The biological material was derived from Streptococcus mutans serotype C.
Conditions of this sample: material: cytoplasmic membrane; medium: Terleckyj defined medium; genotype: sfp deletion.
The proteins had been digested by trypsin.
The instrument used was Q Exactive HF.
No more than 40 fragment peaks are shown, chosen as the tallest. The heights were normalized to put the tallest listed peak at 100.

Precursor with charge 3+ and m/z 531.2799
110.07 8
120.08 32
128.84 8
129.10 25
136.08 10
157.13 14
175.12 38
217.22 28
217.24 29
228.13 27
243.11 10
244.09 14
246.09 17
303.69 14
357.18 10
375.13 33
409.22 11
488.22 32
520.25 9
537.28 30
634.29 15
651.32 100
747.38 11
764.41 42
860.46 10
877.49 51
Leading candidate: MNELVQLLNQYAR
Probability: 99%
Mass error: -0.6 ppm | Share of listed intensity explained: 75% | Bond coverage: 9 of 12 | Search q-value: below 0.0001 | Protein match: DNA ligase (ligA, Q8DT49) | Position in protein: 5-17 | Protein's organism: Streptococcus mutans | Measured neutral mass: 1590.818 Da | Order not shown by the fragments: M1-N2, V5-Q6, Y11-A12
Matched peaks:
y1 175.12
y3 409.22
y4 537.28
y5 651.32
y6 764.41
y7 877.49
b2 246.09
b3 375.13
b4 488.22
y4-NH3 520.25
y5-NH3 634.29
y6-NH3 747.38
y7-NH3 860.46
int(VQ) 228.13
int(NQ) 243.11
int(NE) 244.09
int(NEL) 357.18
Y immonium 136.08